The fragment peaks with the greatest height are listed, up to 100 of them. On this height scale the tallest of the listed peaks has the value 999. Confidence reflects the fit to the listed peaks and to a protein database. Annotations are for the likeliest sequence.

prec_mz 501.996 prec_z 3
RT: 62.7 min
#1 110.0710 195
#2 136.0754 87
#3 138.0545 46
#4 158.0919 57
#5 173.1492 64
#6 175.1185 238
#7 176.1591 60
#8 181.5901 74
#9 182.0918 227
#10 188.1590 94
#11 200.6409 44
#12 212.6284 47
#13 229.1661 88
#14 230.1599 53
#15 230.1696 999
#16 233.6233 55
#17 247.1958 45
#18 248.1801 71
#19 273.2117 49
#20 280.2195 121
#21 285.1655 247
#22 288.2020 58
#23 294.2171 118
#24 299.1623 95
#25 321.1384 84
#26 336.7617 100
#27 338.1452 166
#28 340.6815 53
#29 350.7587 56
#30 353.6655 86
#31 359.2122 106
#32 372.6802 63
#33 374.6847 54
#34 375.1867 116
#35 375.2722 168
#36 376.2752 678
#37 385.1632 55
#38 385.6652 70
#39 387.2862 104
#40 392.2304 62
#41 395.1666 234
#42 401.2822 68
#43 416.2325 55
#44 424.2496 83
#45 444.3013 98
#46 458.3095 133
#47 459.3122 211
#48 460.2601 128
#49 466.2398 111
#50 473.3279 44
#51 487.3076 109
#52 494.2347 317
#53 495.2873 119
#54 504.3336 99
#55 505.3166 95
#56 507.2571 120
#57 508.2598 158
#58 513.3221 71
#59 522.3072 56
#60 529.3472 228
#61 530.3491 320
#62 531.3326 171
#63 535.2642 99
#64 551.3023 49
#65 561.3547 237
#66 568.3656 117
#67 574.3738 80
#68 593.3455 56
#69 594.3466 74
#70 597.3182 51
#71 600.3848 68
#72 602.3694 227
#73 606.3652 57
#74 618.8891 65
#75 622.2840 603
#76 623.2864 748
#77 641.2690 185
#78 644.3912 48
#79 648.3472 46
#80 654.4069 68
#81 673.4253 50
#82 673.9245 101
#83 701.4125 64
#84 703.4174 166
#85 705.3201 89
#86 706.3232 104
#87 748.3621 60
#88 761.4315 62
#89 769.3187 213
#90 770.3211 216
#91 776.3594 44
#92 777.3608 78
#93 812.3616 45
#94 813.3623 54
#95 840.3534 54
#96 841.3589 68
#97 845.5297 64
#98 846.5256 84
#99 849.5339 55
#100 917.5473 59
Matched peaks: [(230.1696, "cleaved tag"), (376.2752, "y1"), (703.4174, "y4"), (294.2171, "b1++"), (487.3076, "y2-H2O"), (505.3166, "y2"), (401.2822, "b3++"), (917.5473, "y6"), (606.3652, "y3"), (350.7587, "b2++")]
Leading candidate: (tmt)-K(tmt)LTPTEK(tmt)
How sure: uncertain
Not ruled out: (tmt)-K(tmt)TLTPEK(tmt) (uncertain)
More than one peptide fits the precursor and some of the fragments.
Observed mass: 1502.966 Da
Probably mixed in: (tmt)-YDDM(ox)AAAM(ox)K(tmt), charge 3, m/z 502.58; its peaks: b2 508.2598, y3 594.3466, b3 623.2864, b4 770.3211, b5 841.3589

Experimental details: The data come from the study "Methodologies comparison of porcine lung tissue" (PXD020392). Source organism: Sus scrofa domesticus. Digest: trypsin. Instrument: Orbitrap Fusion Lumos (fragmentation by HCD).